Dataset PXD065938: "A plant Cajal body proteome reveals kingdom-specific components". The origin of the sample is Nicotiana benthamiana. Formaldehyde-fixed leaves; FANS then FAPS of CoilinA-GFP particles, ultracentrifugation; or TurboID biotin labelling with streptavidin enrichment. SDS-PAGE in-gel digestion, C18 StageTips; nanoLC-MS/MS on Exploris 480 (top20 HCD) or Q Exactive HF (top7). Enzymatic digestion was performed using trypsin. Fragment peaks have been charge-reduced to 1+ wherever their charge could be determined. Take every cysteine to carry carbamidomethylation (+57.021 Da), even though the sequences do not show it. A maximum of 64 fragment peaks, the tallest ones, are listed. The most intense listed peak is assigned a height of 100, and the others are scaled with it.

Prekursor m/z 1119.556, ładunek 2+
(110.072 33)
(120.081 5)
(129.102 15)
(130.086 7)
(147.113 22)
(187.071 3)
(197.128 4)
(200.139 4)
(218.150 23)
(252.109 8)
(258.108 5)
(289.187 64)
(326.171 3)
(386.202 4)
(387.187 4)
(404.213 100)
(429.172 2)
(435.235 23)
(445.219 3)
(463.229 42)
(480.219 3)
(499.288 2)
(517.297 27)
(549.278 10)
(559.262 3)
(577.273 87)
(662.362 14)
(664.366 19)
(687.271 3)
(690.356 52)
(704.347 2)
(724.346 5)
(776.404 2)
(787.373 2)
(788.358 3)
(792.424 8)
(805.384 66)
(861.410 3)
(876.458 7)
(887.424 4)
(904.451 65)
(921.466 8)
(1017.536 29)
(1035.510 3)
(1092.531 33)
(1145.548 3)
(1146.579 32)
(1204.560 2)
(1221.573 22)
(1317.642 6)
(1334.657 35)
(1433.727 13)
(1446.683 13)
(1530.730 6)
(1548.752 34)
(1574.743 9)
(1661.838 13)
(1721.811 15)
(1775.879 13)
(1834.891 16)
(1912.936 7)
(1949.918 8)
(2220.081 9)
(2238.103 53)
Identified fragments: no assignments
Peptide call: unassigned